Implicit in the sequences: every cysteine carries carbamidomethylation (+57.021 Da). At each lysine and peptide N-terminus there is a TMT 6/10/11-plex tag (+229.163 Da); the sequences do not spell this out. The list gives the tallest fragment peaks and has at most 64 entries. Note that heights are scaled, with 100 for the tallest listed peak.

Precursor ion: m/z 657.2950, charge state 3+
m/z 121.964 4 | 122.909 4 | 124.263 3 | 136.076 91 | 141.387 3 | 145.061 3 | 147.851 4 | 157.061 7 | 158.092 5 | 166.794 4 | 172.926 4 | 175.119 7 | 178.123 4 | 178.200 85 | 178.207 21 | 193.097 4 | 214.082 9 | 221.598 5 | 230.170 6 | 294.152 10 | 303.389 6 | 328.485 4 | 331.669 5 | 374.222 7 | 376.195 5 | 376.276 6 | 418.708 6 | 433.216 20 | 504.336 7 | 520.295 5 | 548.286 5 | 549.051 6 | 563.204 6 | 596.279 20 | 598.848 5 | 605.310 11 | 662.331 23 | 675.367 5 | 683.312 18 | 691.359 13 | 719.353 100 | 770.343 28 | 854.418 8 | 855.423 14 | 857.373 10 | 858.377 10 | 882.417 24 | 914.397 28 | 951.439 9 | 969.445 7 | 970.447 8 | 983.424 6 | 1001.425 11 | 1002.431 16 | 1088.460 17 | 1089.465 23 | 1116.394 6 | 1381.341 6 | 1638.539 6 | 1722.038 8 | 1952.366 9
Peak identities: 175.119 is y1+ | 376.195 is y4+ | 433.216 is y5+ | 596.279 is y6+ | 683.312 is y7+ | 770.343 is y8+ | 857.373 is y9+ | 914.397 is y10+ | 1001.425 is y11+ | 1088.460 is y12+ | 374.222 is b2+ | 548.286 is b4+ | 605.310 is b5+ | 662.331 is b6+ | 719.353 is b7+ | 882.417 is b8+ | 969.445 is b9+ | 158.092 is y1-NH3+ | 983.424 is y11-H2O+ | 951.439 is b9-H2O+ | 520.295 is a4+ | 691.359 is a7+ | 854.418 is a8+ | 145.061 is internal SG | 136.076 is immonium Y | 230.170 is intact tag | 858.377 is y9+ isotope | 970.447 is b9+ isotope
Candidate: GSSSGGGYSSGSSSYGSGGR (confidence 0.99)
Elemental formula: C75[13C]4H121N24[15N]O34 | Matched intensity: 62% | Protein: Keratin, type II cytoskeletal 2 epidermal (KRT2, P35908) | Residues: 525-544 | Species: Homo sapiens | Residues whose order the peaks leave open: G1-S2, S17-G19

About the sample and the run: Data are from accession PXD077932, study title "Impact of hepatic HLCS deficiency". Organism: Mus musculus. Conditions of this sample: run type: fraction series; material: liver; genotype: Hlcs floxed; time: 24 h fasted; tmt mix: eGFP-injected control and iCre-injected Hlcs liver knockout; fraction: 5. Protease for the digest: trypsin. The instrument was Orbitrap Fusion Lumos, and the fragmentation method was HCD.